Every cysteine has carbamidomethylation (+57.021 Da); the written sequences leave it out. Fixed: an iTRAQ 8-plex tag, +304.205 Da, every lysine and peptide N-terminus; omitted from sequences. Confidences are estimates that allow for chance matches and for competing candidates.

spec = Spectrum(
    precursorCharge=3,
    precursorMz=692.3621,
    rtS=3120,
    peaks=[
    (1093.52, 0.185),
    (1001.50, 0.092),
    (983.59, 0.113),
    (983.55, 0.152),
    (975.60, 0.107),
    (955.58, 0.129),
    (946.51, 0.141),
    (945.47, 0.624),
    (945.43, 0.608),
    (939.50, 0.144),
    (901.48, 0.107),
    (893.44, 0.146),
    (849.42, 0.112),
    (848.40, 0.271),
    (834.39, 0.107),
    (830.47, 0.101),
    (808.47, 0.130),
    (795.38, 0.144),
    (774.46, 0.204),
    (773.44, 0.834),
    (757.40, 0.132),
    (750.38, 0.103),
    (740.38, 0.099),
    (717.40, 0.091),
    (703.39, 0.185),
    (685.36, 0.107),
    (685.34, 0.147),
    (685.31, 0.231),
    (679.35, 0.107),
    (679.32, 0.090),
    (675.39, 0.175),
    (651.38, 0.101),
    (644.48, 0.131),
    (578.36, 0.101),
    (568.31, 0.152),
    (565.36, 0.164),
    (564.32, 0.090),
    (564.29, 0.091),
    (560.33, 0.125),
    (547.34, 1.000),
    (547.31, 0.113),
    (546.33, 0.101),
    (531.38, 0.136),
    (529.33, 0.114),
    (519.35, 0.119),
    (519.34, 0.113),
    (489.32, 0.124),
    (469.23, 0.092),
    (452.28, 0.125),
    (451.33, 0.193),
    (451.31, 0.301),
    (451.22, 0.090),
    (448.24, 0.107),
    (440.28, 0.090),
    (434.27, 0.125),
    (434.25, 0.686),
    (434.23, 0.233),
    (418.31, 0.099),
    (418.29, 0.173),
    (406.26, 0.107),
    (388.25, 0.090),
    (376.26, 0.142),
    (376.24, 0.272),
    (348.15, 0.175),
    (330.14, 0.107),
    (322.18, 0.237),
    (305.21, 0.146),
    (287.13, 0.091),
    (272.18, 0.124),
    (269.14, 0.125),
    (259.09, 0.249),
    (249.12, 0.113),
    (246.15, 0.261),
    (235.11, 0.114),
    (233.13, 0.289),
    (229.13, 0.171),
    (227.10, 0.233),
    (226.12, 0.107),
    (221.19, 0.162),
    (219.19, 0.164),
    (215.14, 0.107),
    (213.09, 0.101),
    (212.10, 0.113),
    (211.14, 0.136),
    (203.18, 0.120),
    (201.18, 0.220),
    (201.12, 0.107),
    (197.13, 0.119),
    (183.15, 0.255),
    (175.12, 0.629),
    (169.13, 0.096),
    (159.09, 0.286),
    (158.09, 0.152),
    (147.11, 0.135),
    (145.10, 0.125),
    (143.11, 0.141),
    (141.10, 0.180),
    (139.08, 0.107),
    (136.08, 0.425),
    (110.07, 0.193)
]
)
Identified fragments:
m/z 175.12: y1 +R
m/z 226.12: y3++ +FE
m/z 685.34: y5 +SF
m/z 848.40: y6 +Y
m/z 945.43: y7 +P
m/z 434.25: b1 +E
m/z 547.34: b2 +L
m/z 773.44: b4 +PE
m/z 983.59: b6 +PL
m/z 158.09: y1-NH3
m/z 287.13: y2-NH3
m/z 529.33: b2-H2O
m/z 406.26: a1
m/z 519.34: a2
m/z 955.58: a6
m/z 348.15: int PYS
m/z 136.08: Imm-Y
m/z 305.21: tag ion
Peptide: ELPEPLFPYSFFER
How sure: 99%
PTMs: only the fixed ones; Theoretical neutral mass: 2074.0718 Da; Protein: Rho GTPase-activating protein 15 (ARHGAP15, A0ABI7ZDJ7); Species: Felis catus

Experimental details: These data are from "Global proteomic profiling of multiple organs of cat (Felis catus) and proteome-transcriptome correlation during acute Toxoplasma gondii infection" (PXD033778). The sample material stems from Felis catus. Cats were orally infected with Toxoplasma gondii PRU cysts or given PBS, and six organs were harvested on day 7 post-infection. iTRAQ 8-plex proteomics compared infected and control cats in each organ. Sample conditions: time: 7 days post-infection. enzyme=trypsin. The mass spectrometer used for acquisition was TripleTOF 5600.